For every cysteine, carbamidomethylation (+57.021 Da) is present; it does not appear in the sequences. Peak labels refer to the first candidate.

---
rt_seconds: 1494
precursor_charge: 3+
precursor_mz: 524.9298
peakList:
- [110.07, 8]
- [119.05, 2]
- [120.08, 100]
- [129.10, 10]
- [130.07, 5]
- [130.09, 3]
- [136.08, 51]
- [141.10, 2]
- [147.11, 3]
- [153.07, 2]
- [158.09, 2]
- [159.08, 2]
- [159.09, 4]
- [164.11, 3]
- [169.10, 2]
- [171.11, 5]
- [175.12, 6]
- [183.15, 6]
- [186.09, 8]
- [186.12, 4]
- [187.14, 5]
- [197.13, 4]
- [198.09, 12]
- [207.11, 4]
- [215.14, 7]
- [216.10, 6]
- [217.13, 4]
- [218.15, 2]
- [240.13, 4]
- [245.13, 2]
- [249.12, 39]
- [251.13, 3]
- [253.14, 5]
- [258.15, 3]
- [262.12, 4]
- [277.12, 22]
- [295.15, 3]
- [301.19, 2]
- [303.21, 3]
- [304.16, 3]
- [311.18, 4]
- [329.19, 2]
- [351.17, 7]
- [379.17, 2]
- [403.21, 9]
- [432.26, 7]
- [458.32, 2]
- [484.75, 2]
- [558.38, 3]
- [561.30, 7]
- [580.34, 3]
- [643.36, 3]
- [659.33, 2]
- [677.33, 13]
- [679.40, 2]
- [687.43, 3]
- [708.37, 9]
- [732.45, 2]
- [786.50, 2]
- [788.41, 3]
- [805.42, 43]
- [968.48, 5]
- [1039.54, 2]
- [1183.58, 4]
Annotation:
- 147.11: y1 +K
- 303.21: y2 +R
- 432.26: y3 +E
- 561.30: y4 +E
- 708.37: y5 +F
- 805.42: y6 +P
- 403.21: y6(2+)
- 968.48: y7 +Y
- 1183.58: y10 +GSA
- 277.12: b2 +FE
- 129.10: y1-H2O
- 130.09: y1-NH3
- 249.12: a2
- 159.08: int. SA
- 171.11: int. IG
- 198.09: int. GSA-H2O
- 216.10: int. GSA
- 217.13: int. PF-CO
- 245.13: int. PF
- 379.17: int. GSAY
- 120.08: imm. F
- 136.08: imm. Y
Likeliest peptide: FEIGSAYPFEERK
P(correct): 99%
Lower-ranked matches: none
PTMs: none; Calculated monoisotopic mass: 1571.7620 Da; Precursor error: +3.5 ppm; Intensity explained: 69%; Cleavages seen: 9 of 12; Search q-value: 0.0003; From protein: Cell shape-determining protein MreB (mreB, A0A0K2G8L5); Residues: 217-229; Species: Nitrospira moscoviensis; Precursor neutral mass: 1571.768 Da; Order taken from the database: F1-E2, G4-A6

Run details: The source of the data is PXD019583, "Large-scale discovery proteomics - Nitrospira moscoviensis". Organism: Nitrospira moscoviensis. The sample: strain: M-1; genome: NZ_CP011801.1; material: cells; medium: NOB mineral salts medium with nitrite; setting: membrane bioreactor, steady state; extract: membrane protein fraction (DDM solubilised). Protease used: trypsin. The experiment used Q Exactive as its mass spectrometer.